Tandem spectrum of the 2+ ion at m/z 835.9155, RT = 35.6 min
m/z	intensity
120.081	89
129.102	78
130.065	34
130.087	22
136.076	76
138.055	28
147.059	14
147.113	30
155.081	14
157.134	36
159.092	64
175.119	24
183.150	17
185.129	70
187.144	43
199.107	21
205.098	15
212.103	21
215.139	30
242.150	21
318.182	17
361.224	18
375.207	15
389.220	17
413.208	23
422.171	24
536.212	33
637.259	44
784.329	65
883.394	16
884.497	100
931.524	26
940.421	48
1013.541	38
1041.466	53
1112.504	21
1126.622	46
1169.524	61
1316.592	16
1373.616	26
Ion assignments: 120.081 (Imm-F); 129.102 (y1-H2O+); 130.087 (y1-NH3+); 147.113 (y1+); 157.134 (a2+); 185.129 (b2+); 205.098 (int GF); 242.150 (int ALG); 318.182 (int LGF); 389.220 (int ALGF); 422.171 (y3+); 536.212 (y4+); 637.259 (y5+); 784.329 (y6+); 883.394 (y7+); 940.421 (y8+); 1041.466 (y9+); 1112.504 (y10+); 1169.524 (y11+); 1316.592 (y12+); 1373.616 (y13+)
Proposed sequence: IALGFGATGVFTNC[Carbamidomethyl]DK
Confidence in the match: 99%
Other possibilities: none in contention
Modifications: carbamidomethylation on C14
Formula: C74H115N19O23S
Calculated mass: 1669.8134 Da
Matched intensity: 55%
Bonds covered: 13 of 15

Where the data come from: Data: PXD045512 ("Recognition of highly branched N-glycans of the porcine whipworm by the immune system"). Sample species: Trichuris suis. Protein digestion was performed with trypsin. Mass spectrometer used: Q Exactive.